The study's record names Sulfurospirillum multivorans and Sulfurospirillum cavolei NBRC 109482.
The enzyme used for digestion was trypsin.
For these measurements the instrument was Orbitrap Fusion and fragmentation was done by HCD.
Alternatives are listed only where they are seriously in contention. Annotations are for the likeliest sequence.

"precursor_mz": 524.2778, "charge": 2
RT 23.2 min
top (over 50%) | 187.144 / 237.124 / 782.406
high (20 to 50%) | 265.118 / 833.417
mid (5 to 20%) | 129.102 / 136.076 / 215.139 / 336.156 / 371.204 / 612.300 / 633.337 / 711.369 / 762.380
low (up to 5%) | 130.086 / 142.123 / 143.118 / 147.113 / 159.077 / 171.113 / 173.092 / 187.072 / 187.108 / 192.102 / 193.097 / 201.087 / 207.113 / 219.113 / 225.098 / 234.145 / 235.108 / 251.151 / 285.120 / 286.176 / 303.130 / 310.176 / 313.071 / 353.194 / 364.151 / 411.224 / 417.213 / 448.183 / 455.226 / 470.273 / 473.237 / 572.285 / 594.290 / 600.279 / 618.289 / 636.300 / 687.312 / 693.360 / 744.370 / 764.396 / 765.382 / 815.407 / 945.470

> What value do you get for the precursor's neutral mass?
1046.541 Da, the result of (m/z minus 1.00728) times 2.

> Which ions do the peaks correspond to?
147.11 = y1+; 234.15 = y2+; 371.20 = y3+; 470.27 = y4+; 633.34 = y5+; 762.38 = y6+; 833.42 = y7+; 417.21 = y7++; 215.14 = b2+; 286.18 = b3+; 129.10 = y1-H2O+; 130.09 = y1-NH3+; 353.19 = y3-H2O+; 744.37 = y6-H2O+; 815.41 = y7-H2O+; 187.14 = a2+; 364.15 = internal AEY; 136.08 = immonium Y

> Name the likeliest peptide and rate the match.
1. TIAEYVHSK (99%)
Likely co-fragmented peptide: TYAVSNTYK (2+), giving 265.12 = b2+; 310.18 = y2+; 336.16 = b3+; 411.22 = y3+; 612.30 = y5+; 636.30 = b6+; 711.37 = y6+; 782.41 = y7+; 945.47 = y8+